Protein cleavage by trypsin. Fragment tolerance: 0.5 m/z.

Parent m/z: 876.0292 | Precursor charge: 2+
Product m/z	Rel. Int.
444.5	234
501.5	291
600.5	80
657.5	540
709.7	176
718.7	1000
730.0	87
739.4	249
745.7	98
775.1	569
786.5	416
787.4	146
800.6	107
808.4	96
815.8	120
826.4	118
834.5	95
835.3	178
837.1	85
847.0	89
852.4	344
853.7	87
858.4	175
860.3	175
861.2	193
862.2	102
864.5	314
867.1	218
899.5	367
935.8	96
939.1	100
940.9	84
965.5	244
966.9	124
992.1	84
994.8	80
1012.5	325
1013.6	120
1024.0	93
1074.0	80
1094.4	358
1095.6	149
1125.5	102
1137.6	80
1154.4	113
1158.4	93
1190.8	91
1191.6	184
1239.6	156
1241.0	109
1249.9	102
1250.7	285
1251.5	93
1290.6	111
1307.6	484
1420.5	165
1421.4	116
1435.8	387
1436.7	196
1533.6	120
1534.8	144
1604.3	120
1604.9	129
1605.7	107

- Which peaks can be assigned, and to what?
  444.5 -> y4 | 501.5 -> y5 | 600.5 -> y6 | 657.5 -> y7 | 718.7 -> y14 2+ | 739.4 -> b7 | 775.1 -> y15 2+ | 786.5 -> y8 | 787.4 -> y8 isotope | 834.5 -> b8-H2O | 835.3 -> b8-NH3 | 852.4 -> b8 | 867.1 -> precursor-H2O 2+ | 899.5 -> y9 | 965.5 -> b9 | 1012.5 -> y10 | 1013.6 -> y10 isotope | 1094.4 -> b10 | 1095.6 -> b10 isotope | 1125.5 -> y11 | 1239.6 -> y12 | 1250.7 -> b12 | 1251.5 -> b12 isotope | 1290.6 -> b13-NH3 | 1307.6 -> b13 | 1435.8 -> y14 | 1436.7 -> y14 isotope | 1604.9 -> b16

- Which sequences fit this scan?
  AMLPVNLLLEGVGLLAK (99%)

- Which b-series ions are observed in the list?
  b7, b8, b9, b10, b12, b13 and b16.